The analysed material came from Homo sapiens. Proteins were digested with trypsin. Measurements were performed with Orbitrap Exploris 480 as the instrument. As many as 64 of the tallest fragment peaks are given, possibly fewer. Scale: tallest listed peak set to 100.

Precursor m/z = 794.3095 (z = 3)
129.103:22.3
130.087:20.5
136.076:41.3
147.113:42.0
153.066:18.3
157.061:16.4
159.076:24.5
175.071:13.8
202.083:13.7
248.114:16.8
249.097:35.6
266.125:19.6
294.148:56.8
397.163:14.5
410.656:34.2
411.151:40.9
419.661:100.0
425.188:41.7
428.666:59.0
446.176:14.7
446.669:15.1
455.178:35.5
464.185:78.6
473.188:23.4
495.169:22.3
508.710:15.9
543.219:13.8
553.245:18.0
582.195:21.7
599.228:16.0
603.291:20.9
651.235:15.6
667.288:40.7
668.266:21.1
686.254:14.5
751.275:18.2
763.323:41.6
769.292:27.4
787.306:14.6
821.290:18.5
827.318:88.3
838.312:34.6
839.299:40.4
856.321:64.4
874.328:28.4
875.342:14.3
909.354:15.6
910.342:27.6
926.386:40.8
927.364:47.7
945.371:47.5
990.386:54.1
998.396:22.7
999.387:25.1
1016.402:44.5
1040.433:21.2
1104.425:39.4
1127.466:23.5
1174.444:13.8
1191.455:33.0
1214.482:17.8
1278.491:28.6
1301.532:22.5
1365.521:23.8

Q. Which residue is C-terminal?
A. Lysine, symbol K.

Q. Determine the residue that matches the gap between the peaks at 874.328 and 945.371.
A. Here the gap is 71.043, a match for alanine (A) with its residue mass of 71.037.

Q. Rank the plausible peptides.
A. QHMDSSTSAASSSNYC(cam)NQMM(ox)K
Probability correct: 0.95

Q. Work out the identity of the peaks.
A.
mz,ion
827.32,y6
464.19,b9-H2O++
856.32,b8-H2O
428.67,b8-H2O++
294.15,y2
990.39,y7
927.36,b9-H2O
945.37,b9
1016.40,b10
147.11,y1
425.19,y3
763.32,y6-CH4SO
136.08,immonium Y
926.39,y7-CH4SO
667.29,y5
1104.43,y8
249.10,b2-NH3
1191.46,y9
1278.49,y10
874.33,b8
769.29,b7-H2O
999.39,b10-NH3
159.08,internal SA
1365.52,y11
1127.47,y9-CH4SO
473.19,b9++
998.40,b10-H2O
129.10,y1-H2O
495.17,b4-NH3
582.20,b5-NH3
1040.43,y8-CH4SO
603.29,y5-CH4SO
130.09,y1-NH3
266.13,b2
553.25,y4
248.11,b2-H2O
157.06,internal SS-H2O
599.23,b5
508.71,b10++
787.31,b7
686.25,b6
397.16,b3
175.07,internal SS
543.22,b11-H2O++
202.08,internal SN